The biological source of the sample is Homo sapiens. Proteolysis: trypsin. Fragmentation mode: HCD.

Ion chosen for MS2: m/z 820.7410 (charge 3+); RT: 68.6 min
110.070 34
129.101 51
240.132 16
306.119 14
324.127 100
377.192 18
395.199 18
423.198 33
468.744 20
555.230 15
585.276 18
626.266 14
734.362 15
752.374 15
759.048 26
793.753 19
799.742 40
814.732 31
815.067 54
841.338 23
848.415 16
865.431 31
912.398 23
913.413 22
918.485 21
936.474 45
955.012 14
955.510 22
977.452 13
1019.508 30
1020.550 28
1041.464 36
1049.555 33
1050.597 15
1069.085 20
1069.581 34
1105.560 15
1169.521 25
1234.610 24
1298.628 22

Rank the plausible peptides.
EGHVETVLALLEKEASQAC[Carbamidomethyl]M[Oxidation]TK
Estimated confidence: very high
Other contenders: none in contention

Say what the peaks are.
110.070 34 imm. H
129.101 51 y1-H2O
240.132 16 ?
306.119 14 b3-H2O
324.127 100 b3
377.192 18 y3-H2O
395.199 18 y3
423.198 33 b4
468.744 20 b9++
555.230 15 y4
585.276 18 y10++
626.266 14 y5
734.362 15 ?
752.374 15 ?
759.048 26 ?
793.753 19 ?
799.742 40 ?
814.732 31 precursor-H2O+++
815.067 54 precursor-NH3+++
841.338 23 y7
848.415 16 ?
865.431 31 b8
912.398 23 y8
913.413 22 ?
918.485 21 b9-H2O
936.474 45 b9
955.012 14 ?
955.510 22 ?
977.452 13 ?
1019.508 30 y18++
1020.550 28 ?
1041.464 36 ?
1049.555 33 b10
1050.597 15 ?
1069.085 20 ?
1069.581 34 ?
1105.560 15 ?
1169.521 25 y10
1234.610 24 ?
1298.628 22 ?

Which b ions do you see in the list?
b3, b4, b8, b9 and b10.